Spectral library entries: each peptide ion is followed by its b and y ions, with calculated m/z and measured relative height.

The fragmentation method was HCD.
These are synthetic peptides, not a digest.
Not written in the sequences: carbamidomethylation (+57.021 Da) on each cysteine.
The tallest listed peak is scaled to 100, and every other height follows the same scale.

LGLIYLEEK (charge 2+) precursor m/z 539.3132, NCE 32
147.113=6 "y1"
171.113=22 "b2"
276.155=19 "y2"
284.197=47 "b3"
341.176=1 "y5++"
397.281=3 "b4"
397.718=2 "y6++"
405.198=17 "y3"
454.260=1 "y7++"
518.282=28 "y4"
560.344=4 "b5"
681.345=100 "y5"
794.429=62 "y6"
907.513=19 "y7"
964.535=63 "y8"

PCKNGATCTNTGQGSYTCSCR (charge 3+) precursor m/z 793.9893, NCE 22
175.119=6 "y1"
258.091=11 "b2"
335.150=5 "y2"
386.186=12 "b3"
422.182=14 "y3"
445.186=5 "b8++"
495.692=10 "y8++"
495.710=10 "b9++"
500.229=7 "b4"
552.732=26 "b10++"
559.721=8 "y9++"
582.212=24 "y4"
588.232=18 "y10++"
603.255=24 "b11++"
628.287=23 "b6"
631.766=13 "b12++"
638.756=22 "y11++"
683.260=50 "y5"
695.796=53 "b13++"
724.306=21 "b14++"
729.335=8 "b7"
746.301=12 "y13++"
767.822=16 "b15++"
826.317=10 "y14++"
846.323=35 "y6"
849.354=12 "b16++"
876.840=9 "y15++"
889.365=15 "b8"
933.355=23 "y7"
990.377=100 "y8"
1104.456=12 "b10"
1118.435=20 "y9"
1175.457=41 "y10"
1276.505=19 "y11"
1390.547=7 "y12"

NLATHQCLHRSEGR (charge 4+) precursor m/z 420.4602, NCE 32
175.119=3 "y1"
228.134=5 "b2"
232.140=15 "y2"
247.797=1 "y6+++"
299.171=1 "b3"
302.662=7 "y5++"
338.835=1 "y8+++"
361.183=1 "y3"
371.191=23 "y6++"
381.521=3 "y9+++"
413.187=1 "b7++"
427.207=87 "y10+++"
427.733=15 "y7++"
448.215=7 "y4"
460.890=47 "y11+++"
484.569=40 "y12+++"
507.749=42 "y8++"
522.264=5 "y13+++"
537.278=1 "b5"
571.778=100 "y9++"
604.316=1 "y5"
640.307=36 "y10++"
690.831=9 "y11++"
724.347=3 "b12++"
726.350=3 "y12++"

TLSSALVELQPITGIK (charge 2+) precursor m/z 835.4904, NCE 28
147.113=21 "y1"
215.139=38 "b2"
302.171=8 "b3"
317.218=10 "y3"
418.266=13 "y4"
460.240=31 "b5"
573.324=22 "b6"
628.403=79 "y6"
672.393=10 "b7"
756.461=32 "y7"
801.435=14 "b8"
869.545=35 "y8"
998.588=100 "y9"
1097.656=85 "y10"
1210.741=41 "y11"
1281.778=11 "y12"
1455.842=12 "y14"

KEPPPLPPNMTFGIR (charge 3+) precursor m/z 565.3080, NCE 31
175.119=6 "y1"
226.629=3 "b4++"
258.145=3 "b2"
275.155=7 "b5++"
288.203=1 "y2"
331.697=1 "b6++"
345.224=2 "y3"
355.198=3 "b3"
452.250=16 "b4"
492.293=5 "y4"
516.768=100 "y9++"
549.303=3 "b5"
551.292=1 "b10++"
593.341=8 "y5"
621.837=1 "y11++"
662.387=46 "b6"
670.363=5 "y12++"
675.350=1 "b12++"
718.890=4 "y13++"
724.381=5 "y6"
759.440=1 "b7"
760.403=1 "b14++"
838.424=7 "y7"
935.477=35 "y8"
970.536=1 "b9"
1032.530=14 "y9"

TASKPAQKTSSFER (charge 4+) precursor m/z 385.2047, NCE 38
173.092=16 "b2"
175.119=61 "y1"
226.119=16 "y3++"
304.162=25 "y2"
451.230=23 "y3"
527.270=9 "y9++"
538.262=37 "y4"
575.796=29 "y10++"
625.294=81 "y5"
726.342=100 "y6"
854.437=56 "y7"
982.495=15 "y8"
1053.532=19 "y9"

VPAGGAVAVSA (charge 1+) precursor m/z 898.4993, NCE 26
177.087=1 "y2"
197.128=2 "b2"
268.166=1 "b3"
276.155=1 "y3"
325.187=1 "b4"
347.193=1 "y4"
382.208=4 "b5"
446.261=1 "y5"
453.246=63 "b6"
517.298=1 "y6"
552.314=50 "b7"
574.320=1 "y7"
623.351=100 "b8"
631.341=2 "y8"
702.378=1 "y9"
722.420=77 "b9"
799.431=8 "y10"
809.452=9 "b10"